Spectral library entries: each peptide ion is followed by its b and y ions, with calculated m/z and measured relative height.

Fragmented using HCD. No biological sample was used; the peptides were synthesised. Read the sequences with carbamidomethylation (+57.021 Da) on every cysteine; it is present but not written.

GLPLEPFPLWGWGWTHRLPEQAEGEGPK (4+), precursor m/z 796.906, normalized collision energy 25
147.113 [3] [y1] 171.113 [9] [b2] 268.166 [10] [b3] 301.187 [6] [y3] 381.250 [4] [b4] 487.251 [2] [y5]
510.292 [15] [b5] 516.930 [2] [y14+++] 521.246 [3] [y10++] 578.957 [2] [y15+++] 597.964 [4] [y16+++] 655.839 [3] [y12++]
659.990 [5] [y17+++] 678.998 [7] [y18+++] 724.368 [6] [y13++] 741.024 [13] [y19+++] 774.892 [11] [y14++] 778.719 [6] [y20+++]
790.744 [3] [b20+++] 811.070 [55] [y21+++] 815.389 [3] [y8] 860.092 [10] [y22+++] 867.932 [5] [y15++] 892.443 [100] [y23+++]
896.442 [30] [y16++] 935.458 [26] [y24+++] 973.152 [3] [y25+++] 989.482 [12] [y17++] 1005.503 [20] [y26+++] 1017.993 [32] [y18++]
1041.485 [6] [y10] 1072.565 [3] [b18++] 1111.032 [19] [y19++] 1167.574 [4] [y20++] 1216.101 [27] [y21++] 1338.161 [9] [y23++]

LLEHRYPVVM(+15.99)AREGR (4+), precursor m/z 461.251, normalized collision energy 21
227.175 [12] [b2] 232.140 [1] [y2] 325.193 [2] [b5++] 344.187 [2] [y9+++] 356.218 [1] [b3] 398.541 [1] [y10+++]
406.724 [9] [b6++] 417.716 [1] [y7++] 450.575 [5] [y11+++] 467.250 [2] [y8++] 493.277 [1] [b4] 496.261 [27] [y12+++]
504.785 [1] [b8++] 515.777 [12] [y9++] 537.621 [1] [b13+++] 539.276 [100] [y13+++] 576.970 [39] [y14+++] 597.308 [2] [y10++]
812.441 [1] [b6]

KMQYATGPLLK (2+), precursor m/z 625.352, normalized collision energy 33
147.113 [99] [y1] 260.143 [18] [b2] 260.197 [43] [y2] 388.201 [15] [b3] 390.689 [8] [b7++] 470.334 [28] [y4]
527.355 [47] [y5] 551.265 [9] [b4] 622.302 [9] [b5] 628.403 [56] [y6] 699.440 [52] [y7] 780.371 [72] [b7]
862.503 [75] [y8] 877.424 [8] [b8] 1103.592 [29] [b10] 1121.602 [100] [y10]

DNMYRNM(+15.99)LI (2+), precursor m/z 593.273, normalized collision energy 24
132.102 [70] [y1] 230.077 [93] [b2] 245.186 [60] [y2] 361.118 [26] [b3] 471.184 [100] [b7++] 478.738 [31] [y7++]
527.726 [31] [b8++] 662.365 [37] [y5] 825.429 [72] [y6] 941.360 [55] [b7] 956.469 [50] [y7] 1054.444 [42] [b8]

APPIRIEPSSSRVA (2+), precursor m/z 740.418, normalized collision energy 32
169.097 [24] [b2] 646.359 [94] [b12++] 656.373 [24] [y12++] 695.894 [22] [b13++] 703.373 [65] [y7] 704.899 [100] [y13++]
777.462 [41] [b7] 832.416 [23] [y8] 945.500 [23] [y9]

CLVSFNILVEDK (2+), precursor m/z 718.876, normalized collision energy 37
147.113 [14] [y1] 262.140 [28] [y2] 274.122 [100] [b2] 391.182 [24] [y3] 460.222 [1] [b4] 490.251 [41] [y4]
603.335 [36] [y5] 716.419 [13] [y6] 830.462 [13] [y7] 977.530 [11] [y8] 1046.570 [1] [b9] 1064.562 [28] [y9]
1163.631 [20] [y10] 1276.715 [1] [y11]

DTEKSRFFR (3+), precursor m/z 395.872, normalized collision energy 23
175.119 [3] [y1] 217.082 [9] [b2] 313.182 [1] [y4++] 322.187 [1] [y2] 356.698 [14] [y5++] 359.180 [2] [b6++]
420.746 [34] [y6++] 469.256 [3] [y3] 485.267 [100] [y7++] 535.791 [17] [y8++]

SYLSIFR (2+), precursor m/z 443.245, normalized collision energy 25
175.119 [3] [y1] 251.103 [40] [b2] 318.197 [4] [y5++] 322.187 [5] [y2] 364.187 [4] [b3] 399.729 [1] [y6++]
435.271 [9] [y3] 451.219 [1] [b4] 522.303 [63] [y4] 635.388 [100] [y5] 798.451 [2] [y6]

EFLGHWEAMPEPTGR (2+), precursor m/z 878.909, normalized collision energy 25
175.119 [11] [y1] 430.241 [41] [y4] 584.283 [37] [b5] 655.801 [38] [y11++] 656.336 [100] [y6] 684.312 [37] [y12++]
740.854 [29] [y13++] 770.362 [30] [b6] 787.377 [39] [y7] 814.388 [26] [y14++] 858.414 [42] [y8] 899.405 [25] [b7]
970.442 [15] [b8] 987.456 [38] [y9] 1101.482 [44] [b9] 1173.536 [58] [y10] 1327.578 [10] [b11]

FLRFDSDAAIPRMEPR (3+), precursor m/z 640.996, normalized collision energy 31
175.119 [16] [y1] 261.160 [2] [b2] 272.172 [100] [y2] 393.208 [2] [y6++] 417.261 [3] [b3] 449.750 [2] [y7++]
476.730 [3] [b8++] 512.248 [1] [b9++] 520.787 [38] [y9++] 532.255 [1] [y4] 617.317 [2] [b11++] 621.817 [11] [y11++]
679.356 [8] [b5] 695.367 [4] [b12++] 752.864 [10] [y13++] 760.888 [3] [b13++] 785.409 [1] [y6] 825.409 [78] [b14++]
873.935 [2] [b15++] 881.415 [20] [b7] 952.452 [3] [b8] 1023.489 [9] [b9] 1136.573 [3] [b10]

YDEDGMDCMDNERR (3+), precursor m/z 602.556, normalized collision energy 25
166.114 [1] [y2++] 175.119 [1] [y1] 279.098 [35] [b2] 287.656 [1] [y4++] 331.220 [1] [y2] 408.140 [5] [b3]
490.705 [9] [y7++] 523.167 [2] [b4] 548.219 [13] [y8++] 574.306 [4] [y4] 613.739 [6] [y9++] 642.250 [46] [y10++]
699.763 [46] [y11++] 764.285 [100] [y12++] 821.798 [76] [y13++]